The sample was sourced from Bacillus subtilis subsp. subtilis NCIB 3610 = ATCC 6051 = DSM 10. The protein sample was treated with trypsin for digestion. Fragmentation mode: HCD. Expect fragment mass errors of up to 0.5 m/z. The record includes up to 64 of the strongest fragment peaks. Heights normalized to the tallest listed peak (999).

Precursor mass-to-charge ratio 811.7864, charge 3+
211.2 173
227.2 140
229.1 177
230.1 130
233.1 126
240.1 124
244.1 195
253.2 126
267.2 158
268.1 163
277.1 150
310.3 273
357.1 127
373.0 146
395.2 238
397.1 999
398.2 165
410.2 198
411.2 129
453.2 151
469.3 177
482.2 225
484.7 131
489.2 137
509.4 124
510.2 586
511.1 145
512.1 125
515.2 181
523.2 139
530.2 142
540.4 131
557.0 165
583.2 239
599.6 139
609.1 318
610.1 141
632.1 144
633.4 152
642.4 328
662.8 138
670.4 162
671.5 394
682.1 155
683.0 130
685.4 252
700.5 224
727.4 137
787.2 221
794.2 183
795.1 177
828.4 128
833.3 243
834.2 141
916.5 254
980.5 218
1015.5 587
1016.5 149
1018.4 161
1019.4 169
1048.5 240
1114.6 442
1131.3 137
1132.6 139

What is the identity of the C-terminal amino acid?
K, lysine.

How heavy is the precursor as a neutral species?
The value is 2432.337 Da, the product of (m/z − 1.00728) and 3.

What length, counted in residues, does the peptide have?
Residue count: 22.

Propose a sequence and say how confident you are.
1) FFDFIIPVIPIINASNSGDILK (very high, 99%)

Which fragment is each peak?
510.2: y10^2, 671.5: y13^2, 833.3: y8, 410.2: b3, 670.4: b5, 1018.4: y10, 267.2: a2, 277.1: b2-H2O, 834.2: y8 isotope

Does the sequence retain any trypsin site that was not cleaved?
There are none.

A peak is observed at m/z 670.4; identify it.
That peak, m/z 670.4, is b5: the first 5 residues (FFDFI), charge 1+.

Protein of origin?
Uncharacterized membrane protein YobI (yobI, O34784), residues 316 to 337.